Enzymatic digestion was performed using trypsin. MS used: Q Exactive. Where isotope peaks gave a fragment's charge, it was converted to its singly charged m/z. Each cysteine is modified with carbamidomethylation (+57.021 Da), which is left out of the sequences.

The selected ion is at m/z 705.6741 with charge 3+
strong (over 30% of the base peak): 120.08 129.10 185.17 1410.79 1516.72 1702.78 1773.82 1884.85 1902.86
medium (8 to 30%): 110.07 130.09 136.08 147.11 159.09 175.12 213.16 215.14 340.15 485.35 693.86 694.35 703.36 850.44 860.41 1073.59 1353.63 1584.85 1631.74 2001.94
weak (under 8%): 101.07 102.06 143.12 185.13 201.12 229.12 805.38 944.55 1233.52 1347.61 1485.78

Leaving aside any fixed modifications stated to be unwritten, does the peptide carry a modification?
Negative.

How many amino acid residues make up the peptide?
Length: 18 residues.

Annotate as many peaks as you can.
102.06 imm. E | 159.09 imm. W | 175.12 y1 | 185.17 a2 | 201.12 internal VE-CO | 213.16 b2 | 229.12 internal VE | 1233.52 y9 | 1516.72 y12 | 1631.74 y13 | 1702.78 y14 | 1773.82 y15 | 1884.85 y16-H2O | 1902.86 y16 | 2001.94 y17

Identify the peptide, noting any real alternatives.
{"IVEAADGLINWDDENRER": "99%"}

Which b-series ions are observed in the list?
b2.

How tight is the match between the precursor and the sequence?
Referenced to the computed m/z of 705.6749, the error is -1.1 ppm.

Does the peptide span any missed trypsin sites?
Total missed: 1 (after R16).

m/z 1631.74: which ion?
m/z 1631.74 is identified as y13, representing the last 13 residues (DGLINWDDENRER), charge 1+.